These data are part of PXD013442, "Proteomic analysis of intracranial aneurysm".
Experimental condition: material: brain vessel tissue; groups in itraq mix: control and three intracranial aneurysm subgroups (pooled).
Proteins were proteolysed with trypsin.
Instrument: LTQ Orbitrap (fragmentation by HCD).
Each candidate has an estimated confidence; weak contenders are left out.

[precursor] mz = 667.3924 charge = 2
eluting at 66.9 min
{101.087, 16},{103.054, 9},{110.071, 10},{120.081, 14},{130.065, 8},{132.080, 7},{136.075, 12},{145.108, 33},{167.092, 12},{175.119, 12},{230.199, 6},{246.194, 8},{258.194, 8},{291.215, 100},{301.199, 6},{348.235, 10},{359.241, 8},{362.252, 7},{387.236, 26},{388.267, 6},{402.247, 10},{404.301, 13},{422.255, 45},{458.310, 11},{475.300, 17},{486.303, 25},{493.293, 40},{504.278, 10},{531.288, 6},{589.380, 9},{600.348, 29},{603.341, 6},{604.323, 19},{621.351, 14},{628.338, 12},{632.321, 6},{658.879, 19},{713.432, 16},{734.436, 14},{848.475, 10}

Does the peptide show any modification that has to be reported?
Yes. Mods: an iTRAQ 4-plex tag on the N-terminus and an iTRAQ 4-plex tag on K9.

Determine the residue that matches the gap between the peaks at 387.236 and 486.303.
Spacing 99.067 -> valine (V), residue mass 99.068.

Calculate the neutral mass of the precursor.
The value is 1332.770 Da, the product of (m/z − 1.00728) and 2.

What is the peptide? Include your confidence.
- [iTRAQ4plex]-LEVNLQAMK[iTRAQ4plex], confident

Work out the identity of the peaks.
cleaved tag at 145.108 | a1 at 230.199 | b1 at 258.194 | y1 at 291.215 | a2 at 359.241 | b2 at 387.236 | y2 at 422.255 | a3 at 458.310 | b3 at 486.303 | y3 at 493.293 | b4 at 600.348 | y4-H2O at 603.341 | y4-NH3 at 604.323 | y4 at 621.351 | prec-NH3²⁺ at 658.879 | b5 at 713.432 | y5 at 734.436 | y6 at 848.475

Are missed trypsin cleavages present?
No.

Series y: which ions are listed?
y1, y2, y3, y4, y5 and y6.

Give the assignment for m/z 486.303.
What appears at m/z 486.303 is b3, namely the first 3 residues (LEV), charge 1+.

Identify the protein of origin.
Myosin-9 (MYH9, P35579), residues 1558 to 1566.